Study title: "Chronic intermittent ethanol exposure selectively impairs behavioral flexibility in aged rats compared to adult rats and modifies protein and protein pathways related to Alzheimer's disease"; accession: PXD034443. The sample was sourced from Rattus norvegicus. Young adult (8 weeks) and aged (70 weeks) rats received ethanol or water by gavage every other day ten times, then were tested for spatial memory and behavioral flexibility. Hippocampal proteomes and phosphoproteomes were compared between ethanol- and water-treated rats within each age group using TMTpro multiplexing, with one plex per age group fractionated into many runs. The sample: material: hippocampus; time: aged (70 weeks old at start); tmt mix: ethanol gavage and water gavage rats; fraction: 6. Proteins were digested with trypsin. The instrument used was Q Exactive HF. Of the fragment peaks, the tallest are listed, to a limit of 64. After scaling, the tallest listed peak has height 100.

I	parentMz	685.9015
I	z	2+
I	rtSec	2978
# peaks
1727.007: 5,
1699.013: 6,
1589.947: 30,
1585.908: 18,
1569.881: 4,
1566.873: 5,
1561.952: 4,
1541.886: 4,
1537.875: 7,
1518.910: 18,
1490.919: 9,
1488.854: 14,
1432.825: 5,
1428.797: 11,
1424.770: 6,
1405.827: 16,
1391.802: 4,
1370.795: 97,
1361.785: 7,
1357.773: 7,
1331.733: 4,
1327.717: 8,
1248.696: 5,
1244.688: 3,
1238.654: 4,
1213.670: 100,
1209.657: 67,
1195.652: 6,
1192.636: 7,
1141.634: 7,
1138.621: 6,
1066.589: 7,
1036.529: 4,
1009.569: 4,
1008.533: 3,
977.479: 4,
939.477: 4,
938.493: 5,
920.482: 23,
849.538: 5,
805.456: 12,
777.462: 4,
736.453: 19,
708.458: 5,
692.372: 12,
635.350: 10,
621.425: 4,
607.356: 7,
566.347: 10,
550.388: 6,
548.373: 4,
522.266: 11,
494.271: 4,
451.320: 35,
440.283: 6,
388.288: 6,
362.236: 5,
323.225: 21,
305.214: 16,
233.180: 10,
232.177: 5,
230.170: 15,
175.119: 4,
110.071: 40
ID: [+304.2071]-GC[+57.0215]IGIDK[+304.2071]
Match confidence: about even, 50%
Next best: [+304.2071]-GC[+57.0215]LGLDK[+304.2071] (about even, 50%)
Leucine and isoleucine cannot be told apart here.
Fragment matches (top candidate):
ion	m/z
p	1370.795
y_1	451.320
b_6	920.482
y_4	736.453
cleaved tag	305.214
b_4	692.372
b_5	805.456
b_2	522.266
y_2	566.347
b_3	635.350
a_3	607.356
b_1	362.236
y_5	849.538
a_5	777.462
y_6	1009.569
a_2	494.271